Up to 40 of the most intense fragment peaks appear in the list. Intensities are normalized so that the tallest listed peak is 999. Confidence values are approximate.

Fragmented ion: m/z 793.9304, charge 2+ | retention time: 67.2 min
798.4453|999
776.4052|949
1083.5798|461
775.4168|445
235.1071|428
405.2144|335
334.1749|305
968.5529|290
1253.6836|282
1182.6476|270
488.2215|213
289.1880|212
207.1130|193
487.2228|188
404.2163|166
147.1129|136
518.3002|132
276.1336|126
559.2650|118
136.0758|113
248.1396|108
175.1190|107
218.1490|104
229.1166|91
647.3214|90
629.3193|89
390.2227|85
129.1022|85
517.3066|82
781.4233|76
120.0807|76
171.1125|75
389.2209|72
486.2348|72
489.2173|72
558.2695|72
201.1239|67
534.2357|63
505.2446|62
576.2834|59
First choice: AYVAVDGIPQGVLER
Conf.: high, 99%
Elemental formula: C71H115N19O22
Calculated monoisotopic mass: 1585.8464 Da
Share of listed intensity explained: 49%
Protein: Beta-galactosidase (GLB1, P16278)
Protein positions: 443-457
Measured neutral mass: 1585.846 Da
Residues the ladder does not order: A1-Y2, G7-I8, P9-E14
Marked peaks: imm Y (136.08); int VA (171.11); y1 (175.12); a2 (207.11); b2 (235.11); b3 (334.17); b4 (405.21); y7-NH3 (781.42); y7 (798.45); y9 (968.55); y10 (1083.58); y11 (1182.65); y12 (1253.68)

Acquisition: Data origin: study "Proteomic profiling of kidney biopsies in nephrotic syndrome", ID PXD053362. Sample organism: Homo sapiens. Kidney biopsies from children and adults with idiopathic nephrotic syndrome, classified as minimal change disease or focal segmental glomerulosclerosis across three age groups, were laser-microdissected into glomeruli and tubulointerstitium and analysed by label-free proteomics. The aim was to find proteomic patterns related to histological pattern and age. Sample details: material: laser-microdissected kidney biopsy tissue (FFPE); clinical group: idiopathic nephrotic syndrome. The sample was digested using trypsin. Which instrument and fragmentation? Orbitrap Exploris 480 and HCD.